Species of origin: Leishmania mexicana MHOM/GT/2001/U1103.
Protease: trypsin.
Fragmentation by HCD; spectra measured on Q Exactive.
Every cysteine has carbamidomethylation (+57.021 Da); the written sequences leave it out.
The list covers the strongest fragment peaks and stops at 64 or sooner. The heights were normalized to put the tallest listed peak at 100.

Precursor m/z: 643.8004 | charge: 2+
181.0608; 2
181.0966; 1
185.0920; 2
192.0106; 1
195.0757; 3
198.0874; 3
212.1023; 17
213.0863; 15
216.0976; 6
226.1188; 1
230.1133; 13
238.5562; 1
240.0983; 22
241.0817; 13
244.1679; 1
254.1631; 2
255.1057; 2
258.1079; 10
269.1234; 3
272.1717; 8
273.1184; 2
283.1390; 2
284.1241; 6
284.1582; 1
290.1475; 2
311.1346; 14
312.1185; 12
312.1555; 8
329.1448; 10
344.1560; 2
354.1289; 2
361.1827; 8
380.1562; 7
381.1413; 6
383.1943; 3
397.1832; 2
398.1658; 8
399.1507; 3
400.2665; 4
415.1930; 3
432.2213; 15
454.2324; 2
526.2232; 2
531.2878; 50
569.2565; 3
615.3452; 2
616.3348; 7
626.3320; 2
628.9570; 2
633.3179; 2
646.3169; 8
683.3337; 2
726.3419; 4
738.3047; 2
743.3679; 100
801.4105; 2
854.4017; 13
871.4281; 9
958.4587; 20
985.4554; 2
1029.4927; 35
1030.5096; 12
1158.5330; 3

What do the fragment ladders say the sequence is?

Precursor m/z 643.8004, charge 2+, neutral mass 1285.586 Da.

y ions, from the C-terminus, starting at water plus a proton (19.018):
y2 290.1475: +271.1297 = possibly D + R (order not shown)
y3 361.1827: +71.0352 = A
y4 432.2213: +71.0386 = A
y5 531.2878: +99.0665 = V
y6 646.3169: +115.0291 = D
y7 743.3679: +97.0510 = P
y8 871.4281: +128.0602 = Q
y9 958.4587: +87.0306 = S
y10 1029.4927: +71.0340 = A
y11 1158.5330: +129.0403 = E
From the last y ion up to MH+: 128.06 = Q

b ions, from the N-terminus, starting at a proton (1.007):
b2 258.1079: +257.1006 = possibly A + W, or C(+57.02) + P, or E + Q (order not shown)
b3 329.1448: +71.0369 = A

These singly charged ions give only part of the sequence: QEASQPDVAA[271.1297 Da].

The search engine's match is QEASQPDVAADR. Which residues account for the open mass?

271.1297 = DR (calculated 271.128)
Its calculated mass is 1285.590 Da, and the precursor gives 1285.586.

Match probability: 99%
Peak labels: 185.0920 internal PD-CO; 198.0874 internal SQ-H2O; 213.0863 internal PD; 216.0976 internal SQ; 226.1188 internal QP; 230.1133 a2; 240.0983 b2-H2O; 241.0817 b2-NH3; 258.1079 b2; 273.1184 y2-NH3; 290.1475 y2; 311.1346 b3-H2O; 312.1185 b3-NH3; 312.1555 internal PDV; 329.1448 b3; 344.1560 y3-NH3; 361.1827 y3; 383.1943 internal PDVA; 398.1658 b4-H2O; 399.1507 b4-NH3; 415.1930 y4-NH3; 432.2213 y4; 454.2324 internal PDVAA; 526.2232 b5-H2O; 531.2878 y5; 569.2565 internal PDVAAD; 646.3169 y6; 726.3419 y7-NH3; 738.3047 b7-H2O; 743.3679 y7; 854.4017 y8-NH3; 871.4281 y8; 958.4587 y9; 1029.4927 y10; 1158.5330 y11